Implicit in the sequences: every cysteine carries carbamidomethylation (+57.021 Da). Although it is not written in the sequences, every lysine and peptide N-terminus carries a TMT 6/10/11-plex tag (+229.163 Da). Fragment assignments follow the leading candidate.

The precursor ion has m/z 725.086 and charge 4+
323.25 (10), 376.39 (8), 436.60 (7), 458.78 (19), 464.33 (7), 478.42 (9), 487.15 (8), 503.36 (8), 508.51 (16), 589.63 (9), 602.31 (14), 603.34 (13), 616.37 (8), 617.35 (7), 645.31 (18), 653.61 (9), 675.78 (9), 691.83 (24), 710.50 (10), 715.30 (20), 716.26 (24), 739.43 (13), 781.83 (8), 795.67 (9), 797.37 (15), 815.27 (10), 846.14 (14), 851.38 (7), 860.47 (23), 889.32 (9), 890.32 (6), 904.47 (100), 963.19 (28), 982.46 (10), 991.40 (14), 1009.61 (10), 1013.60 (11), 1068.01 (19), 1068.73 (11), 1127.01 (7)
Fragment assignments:
508.51,y_4
645.31,y_5 +H
323.25,y_5^2
815.27,y_7 +GI
458.78,y_8^2 +T
889.32,y_16^2
963.19,y_17^2 +F
1013.60,y_18^2 +T
436.60,b_6^2
487.15,b_7^2 +T
860.47,b_14^2
991.40,b_16^2 +FD
1127.01,b_19^2 +TGI
851.38,b_14-H2O^2
982.46,b_16-H2O^2
589.63,b_9^2 or y_10^2
739.43,b_12^2 or y_13^2
797.37,y_7-H2O or b_20^3
Putative IDs: {"AGGCCHTFGENGLEFDTGIHYIGR": "near certain"}
Formula: C122[13C]4H186N35[15N]O39S2; Bonds covered: 8 of 23; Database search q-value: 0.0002; From protein: All-trans-retinol 13,14-reductase (Retsat, Q64FW2); Organism: Mus musculus; Observed mass: 2896.315 Da; Residues whose order the peaks leave open: A1-H6, G9-E14, F15-D16, G18-I19, Y21-R24

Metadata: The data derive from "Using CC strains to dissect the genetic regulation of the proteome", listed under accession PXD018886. The sample was taken from Mus musculus. Sample details: material: liver; strain: Collaborative Cross inbred strains (mixed); mixed: 10 Collaborative Cross mice of both sexes plus pooled reference channel. The protease here was trypsin. Mass spectrometer: Orbitrap Fusion Lumos. Fragmentation method: CID. The fragment scans are low resolution (about ±0.5 m/z).